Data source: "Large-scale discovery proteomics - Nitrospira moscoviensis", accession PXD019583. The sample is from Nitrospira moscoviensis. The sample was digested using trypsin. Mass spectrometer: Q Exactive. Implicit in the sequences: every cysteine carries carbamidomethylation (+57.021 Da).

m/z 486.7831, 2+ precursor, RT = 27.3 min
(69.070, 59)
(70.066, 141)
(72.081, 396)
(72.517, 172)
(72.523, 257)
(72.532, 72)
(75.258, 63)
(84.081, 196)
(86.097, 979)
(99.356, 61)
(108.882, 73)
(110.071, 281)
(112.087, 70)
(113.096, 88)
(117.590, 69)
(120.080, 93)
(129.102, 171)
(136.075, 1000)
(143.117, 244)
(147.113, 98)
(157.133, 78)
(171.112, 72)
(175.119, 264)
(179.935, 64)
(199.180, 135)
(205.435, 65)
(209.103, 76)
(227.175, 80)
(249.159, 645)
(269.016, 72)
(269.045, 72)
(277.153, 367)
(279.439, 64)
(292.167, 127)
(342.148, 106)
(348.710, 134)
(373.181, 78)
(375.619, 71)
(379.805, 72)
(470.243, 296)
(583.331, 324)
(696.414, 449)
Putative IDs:
1. YLLLAHSR 99%
Modified residues: none
Chemical formula: C45H73N13O11
Calculated mass: 971.5553 Da
Error: -3.7 ppm
Share of listed intensity explained: 63%
Organism: Nitrospira moscoviensis
Neutral mass: 971.552 Da
Order taken from the database: Y1-L2, A5-S7
Labelled peaks: 86.097: imm L/I, 110.071: imm H, 112.087: imm R-NH3, 136.075: imm Y, 175.119: y1+, 199.180: int LL-CO, 209.103: int AH, 227.175: int LL, 249.159: a2+, 277.153: b2+, 292.167: y5++, 348.710: y6++, 470.243: y4+, 583.331: y5+, 696.414: y6+